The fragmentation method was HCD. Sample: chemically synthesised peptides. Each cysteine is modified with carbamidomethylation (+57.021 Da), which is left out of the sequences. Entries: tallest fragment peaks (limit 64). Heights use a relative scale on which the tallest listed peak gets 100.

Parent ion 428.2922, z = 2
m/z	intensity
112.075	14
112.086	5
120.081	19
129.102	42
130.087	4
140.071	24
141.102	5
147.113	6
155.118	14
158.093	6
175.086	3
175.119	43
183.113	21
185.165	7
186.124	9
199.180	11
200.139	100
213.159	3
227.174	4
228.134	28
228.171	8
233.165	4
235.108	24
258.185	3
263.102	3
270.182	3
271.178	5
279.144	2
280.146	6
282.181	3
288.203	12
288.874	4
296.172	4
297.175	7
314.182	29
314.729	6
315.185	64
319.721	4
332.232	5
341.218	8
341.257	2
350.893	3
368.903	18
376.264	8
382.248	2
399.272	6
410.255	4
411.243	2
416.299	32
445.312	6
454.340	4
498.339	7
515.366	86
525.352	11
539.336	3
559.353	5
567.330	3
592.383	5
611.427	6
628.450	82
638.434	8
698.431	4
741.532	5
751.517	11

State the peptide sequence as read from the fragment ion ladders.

Taking the precursor at m/z 428.2922 with its charge of 2+, we get a neutral mass of 854.570 Da.

We read the y series from the C-terminus, starting from water plus a proton (19.018):
y1 175.119: +156.101 = R
y2 288.203: +113.084 = L/I
y3 416.299: +128.096 = K
y4 515.366: +99.067 = V
y5 628.450: +113.084 = L/I
y6 741.532: +113.082 = L/I
Subtracting the last y ion from MH+: 114.05 = N

b series, N-terminal residue first, counted from a proton (1.007):
b2 228.134: +227.127 = a gap, perhaps A + R, or L/I + N, or Q + V
b3 341.218: +113.084 = L/I

This spectrum was matched to NLIVKLR, which has a computed mass of 854.570 Da. Telling L from I takes more than these masses.

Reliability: 0.99
Peak assignments: immonium R-NH3 = 112.09, y1-NH3 = 158.09, y1 = 175.12, internal-IV-CO = 185.17, internal-LI-CO = 199.18, a2 = 200.14, internal-IV = 213.16, internal-LI = 227.17, b2 = 228.13, internal-VK = 228.17, y4^2 = 258.19, y2-NH3 = 271.18, y2 = 288.20, y5^2 = 314.73, b6-H2O^2 = 332.23, b3 = 341.22, internal-IVK = 341.26, y3-NH3 = 399.27, y3 = 416.30, internal-LIVK = 454.34, y4-NH3 = 498.34, y4 = 515.37, y5-NH3 = 611.43, y5 = 628.45, y6 = 741.53